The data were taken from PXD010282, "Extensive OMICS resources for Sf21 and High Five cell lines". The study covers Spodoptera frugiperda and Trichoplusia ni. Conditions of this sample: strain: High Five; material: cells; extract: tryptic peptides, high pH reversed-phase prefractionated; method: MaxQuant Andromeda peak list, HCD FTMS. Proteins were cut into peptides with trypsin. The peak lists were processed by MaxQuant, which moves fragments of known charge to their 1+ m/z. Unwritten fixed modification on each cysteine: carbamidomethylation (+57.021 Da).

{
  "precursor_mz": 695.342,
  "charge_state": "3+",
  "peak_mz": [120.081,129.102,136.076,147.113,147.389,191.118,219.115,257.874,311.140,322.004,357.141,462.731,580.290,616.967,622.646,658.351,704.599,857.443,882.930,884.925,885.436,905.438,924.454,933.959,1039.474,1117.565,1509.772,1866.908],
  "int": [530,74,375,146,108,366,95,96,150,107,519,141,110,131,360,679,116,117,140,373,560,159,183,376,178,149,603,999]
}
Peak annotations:
ion	m/z
imm F	120.08
y1-H2O	129.10
y1	147.11
a2	191.12
b2	219.12
internal-PGSD	357.14
y7²⁺	462.73
y5	658.35
y15²⁺	884.93
y7	924.45
y8	1039.47
y12	1509.77
Rank 1: FAPGSDPLFIDHEPEREK [0.90]
Modified residues: none; Elemental formula: C94H138N24O30; Bonds covered: 7 of 17; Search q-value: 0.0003; From protein: Uncharacterized protein LOC113504249 (LOC113504249, A0A7E5WNC8); Protein's organism: Trichoplusia ni; Precursor neutral mass: 2083.004 Da